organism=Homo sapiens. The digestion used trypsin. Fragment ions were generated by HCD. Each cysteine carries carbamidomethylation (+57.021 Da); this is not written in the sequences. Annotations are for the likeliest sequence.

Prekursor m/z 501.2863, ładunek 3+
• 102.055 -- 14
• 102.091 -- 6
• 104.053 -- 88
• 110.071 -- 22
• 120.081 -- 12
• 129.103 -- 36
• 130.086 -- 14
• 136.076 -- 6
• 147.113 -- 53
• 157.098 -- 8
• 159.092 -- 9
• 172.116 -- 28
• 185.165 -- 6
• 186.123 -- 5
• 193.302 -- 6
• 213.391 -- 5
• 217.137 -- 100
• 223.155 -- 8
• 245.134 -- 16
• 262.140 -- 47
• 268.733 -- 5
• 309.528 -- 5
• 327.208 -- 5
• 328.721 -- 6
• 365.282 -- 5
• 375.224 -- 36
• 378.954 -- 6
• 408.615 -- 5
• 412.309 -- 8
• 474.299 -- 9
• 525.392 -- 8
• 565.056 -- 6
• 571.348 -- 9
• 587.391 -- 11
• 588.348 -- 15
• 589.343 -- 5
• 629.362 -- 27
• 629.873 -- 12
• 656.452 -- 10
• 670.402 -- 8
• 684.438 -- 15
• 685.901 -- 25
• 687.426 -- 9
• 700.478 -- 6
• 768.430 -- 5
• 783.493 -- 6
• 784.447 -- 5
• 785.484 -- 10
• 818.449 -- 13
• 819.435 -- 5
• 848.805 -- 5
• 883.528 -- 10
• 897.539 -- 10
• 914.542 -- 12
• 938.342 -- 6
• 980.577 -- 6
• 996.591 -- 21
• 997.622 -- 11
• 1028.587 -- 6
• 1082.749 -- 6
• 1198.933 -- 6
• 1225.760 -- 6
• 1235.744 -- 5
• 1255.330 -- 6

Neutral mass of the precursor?
Subtract 1.00728 from the m/z and multiply the result by 3: 1500.837 Da.

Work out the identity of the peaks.
immonium E at 102.055, immonium M at 104.053, y1-H2O at 129.103, y1-NH3 at 130.086, y1 at 147.113, a2 at 217.137, b2 at 245.134, y2 at 262.140, y3 at 375.224, y4 at 474.299, b5 at 571.348, y11(2+) at 629.362, y12(2+) at 685.901, b7-NH3 at 768.430, b7 at 785.484

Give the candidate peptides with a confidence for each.
1. MLLRGITENVLDK: 99%

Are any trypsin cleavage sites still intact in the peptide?
1 found, after R4.

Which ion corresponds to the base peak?
m/z 217.137 is assigned as a2, that is, the first 2 residues (ML), charge 1+, minus CO.

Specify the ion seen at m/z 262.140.
The peak at m/z 262.140 belongs to y2, i.e. the last 2 residues (DK), charge 1+.

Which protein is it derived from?
N-acetyltaurine hydrolase (PTER, Q96BW5), residues 324 to 336.